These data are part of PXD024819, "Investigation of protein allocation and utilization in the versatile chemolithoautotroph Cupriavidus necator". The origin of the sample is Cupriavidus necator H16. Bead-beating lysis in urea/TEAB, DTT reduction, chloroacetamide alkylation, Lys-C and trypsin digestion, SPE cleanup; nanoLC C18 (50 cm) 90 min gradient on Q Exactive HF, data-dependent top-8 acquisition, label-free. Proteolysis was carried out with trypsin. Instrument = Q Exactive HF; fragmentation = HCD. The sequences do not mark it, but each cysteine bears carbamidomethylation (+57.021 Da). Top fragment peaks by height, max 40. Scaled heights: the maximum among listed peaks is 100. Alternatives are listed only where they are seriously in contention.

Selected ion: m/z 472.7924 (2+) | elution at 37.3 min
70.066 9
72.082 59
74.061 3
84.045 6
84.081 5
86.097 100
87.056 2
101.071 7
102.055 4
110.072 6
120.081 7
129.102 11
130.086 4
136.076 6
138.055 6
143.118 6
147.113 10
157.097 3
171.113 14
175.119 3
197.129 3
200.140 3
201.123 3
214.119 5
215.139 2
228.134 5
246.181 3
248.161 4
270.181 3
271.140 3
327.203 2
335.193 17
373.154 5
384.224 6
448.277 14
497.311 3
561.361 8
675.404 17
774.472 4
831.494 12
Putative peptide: LGVNIISTK (confidence 0.99)
PTMs: none | Chemical formula: C42H77N11O13 | Intensity explained: 83% | Bonds covered: 8 of 8 | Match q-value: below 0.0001 | Protein: ABC-type transporter, periplasmic component: PAAT family (H16_A0472, Q0KEE9) | Residues: 174-182 | Protein's organism: Cupriavidus necator | Measured neutral mass: 943.570 Da | Order not shown by the fragments: none
Annotation:
72.082 V immonium
74.061 T immonium
84.081 K-NH3 immonium
86.097 L/I immonium
87.056 N immonium
129.102 y1-H2O
130.086 y1-NH3
143.118 a2
147.113 y1
157.097 GV internal
171.113 b2
200.140 NI-CO internal
201.123 IS internal
214.119 VN internal
228.134 NI internal
248.161 y2
270.181 b3
271.140 GVN internal
327.203 VNI internal
335.193 y3
384.224 b4
448.277 y4
497.311 b5
561.361 y5
675.404 y6
774.472 y7
831.494 y8